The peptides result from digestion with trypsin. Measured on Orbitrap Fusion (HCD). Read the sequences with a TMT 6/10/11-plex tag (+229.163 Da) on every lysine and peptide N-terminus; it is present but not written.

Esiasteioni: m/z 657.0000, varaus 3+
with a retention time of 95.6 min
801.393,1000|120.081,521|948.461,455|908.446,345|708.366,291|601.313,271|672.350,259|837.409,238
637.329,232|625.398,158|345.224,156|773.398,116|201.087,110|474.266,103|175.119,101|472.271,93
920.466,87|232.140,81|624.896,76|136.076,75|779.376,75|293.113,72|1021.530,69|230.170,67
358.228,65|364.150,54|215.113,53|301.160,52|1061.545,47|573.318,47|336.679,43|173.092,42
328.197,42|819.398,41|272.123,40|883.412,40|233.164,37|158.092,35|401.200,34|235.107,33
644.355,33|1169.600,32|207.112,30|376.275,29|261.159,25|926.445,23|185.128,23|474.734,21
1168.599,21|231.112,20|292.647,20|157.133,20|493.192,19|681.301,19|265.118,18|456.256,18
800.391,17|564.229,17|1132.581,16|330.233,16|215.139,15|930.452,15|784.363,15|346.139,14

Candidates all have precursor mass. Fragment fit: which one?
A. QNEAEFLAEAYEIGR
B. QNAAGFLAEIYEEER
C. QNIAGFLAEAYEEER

It is A, QNEAEFLAEAYEIGR.

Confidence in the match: almost certain, 99%
Fragment assignments: 801.393 is b(5), 120.081 is immonium F, 948.461 is b(6), 908.446 is y(8), 708.366 is y(6), 601.313 is b(3), 672.350 is b(4), 837.409 is y(7), 637.329 is y(5), 345.224 is y(3), 773.398 is a(5), 201.087 is EA internal, 474.266 is y(4), 175.119 is y(1), 472.271 is b(2), 920.466 is a(6), 232.140 is y(2), 136.076 is immonium Y, 293.113 is YE internal, 1021.530 is y(9), 230.170 is whole tag, 358.228 is b(1), 364.150 is EAY internal, 215.113 is y(2)-NH3, 1061.545 is b(7), 573.318 is a(3), 173.092 is EA-CO internal, 328.197 is y(3)-NH3, 819.398 is y(7)-H2O, 272.123 is AEA internal, 233.164 is FL-CO internal, 158.092 is y(1)-NH3, 235.107 is AY internal, 644.355 is a(4), 207.112 is AY-CO internal, 261.159 is FL internal, 185.128 is LA internal, 1168.599 is y(10), 157.133 is LA-CO internal, 493.192 is EAYE internal, 265.118 is YE-CO internal, 456.256 is y(4)-H2O, 1132.581 is b(8), 330.233 is a(1), 930.452 is b(6)-H2O, 784.363 is b(5)-NH3, 346.139 is EAY-H2O internal